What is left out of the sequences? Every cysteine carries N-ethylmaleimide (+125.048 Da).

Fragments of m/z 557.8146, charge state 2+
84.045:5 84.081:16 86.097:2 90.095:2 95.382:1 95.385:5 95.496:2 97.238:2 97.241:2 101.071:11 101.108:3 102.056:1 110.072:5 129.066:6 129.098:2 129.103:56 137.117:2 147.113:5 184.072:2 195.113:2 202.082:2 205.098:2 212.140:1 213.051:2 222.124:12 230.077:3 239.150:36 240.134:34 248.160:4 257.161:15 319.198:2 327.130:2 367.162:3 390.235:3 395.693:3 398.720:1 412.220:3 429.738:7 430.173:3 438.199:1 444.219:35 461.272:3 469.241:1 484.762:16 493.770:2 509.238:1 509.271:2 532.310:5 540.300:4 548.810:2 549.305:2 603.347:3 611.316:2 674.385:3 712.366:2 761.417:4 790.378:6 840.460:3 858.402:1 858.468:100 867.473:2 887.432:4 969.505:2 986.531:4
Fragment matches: 147.11 [y1], 248.16 [y2], 319.20 [y3], 390.24 [y4], 461.27 [y5], 532.31 [y6], 603.35 [y7], 674.39 [y8], 761.42 [y9], 858.47 [y10], 429.74 [y10^2], 986.53 [y11], 493.77 [y11^2], 257.16 [b2], 398.72 [b9^2], 867.47 [b10], 484.76 [b11^2], 129.10 [y1-H2O], 840.46 [y10-H2O], 969.51 [y11-NH3], 239.15 [b2-H2O], 240.13 [b2-NH3], 101.11 [a1], 548.81 [p-H2O^2], 549.31 [p-NH3^2], 469.24 [internal PSAAAA], 84.05 [immonium Q-NH3], 84.08 [immonium K-NH3], 101.07 [immonium Q]
Candidate: KQPSAAAAAATK [0.99]
PTMs: none; Error: +0.4 ppm; Explained intensity: 73%; Bonds covered: 11 of 11; From protein: LD07162p (vig, Q9V426); Species: Drosophila melanogaster; Neutral mass: 1113.615 Da; Stretches of unproven order: none

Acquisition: Organism(s): Drosophila melanogaster. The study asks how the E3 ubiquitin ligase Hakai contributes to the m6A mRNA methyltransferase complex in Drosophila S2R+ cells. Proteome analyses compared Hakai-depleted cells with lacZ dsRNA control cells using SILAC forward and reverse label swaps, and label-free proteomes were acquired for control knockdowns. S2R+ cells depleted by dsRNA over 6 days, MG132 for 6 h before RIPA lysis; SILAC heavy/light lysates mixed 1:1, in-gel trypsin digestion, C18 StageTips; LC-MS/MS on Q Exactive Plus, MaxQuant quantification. Experimental condition: strain: S2R+; material: cells; silac mix: Hakai knockdown (heavy) vs lacZ control knockdown (light), forward. Digestion was done with trypsin. Acquisition details: instrument Q Exactive Plus, fragmentation HCD.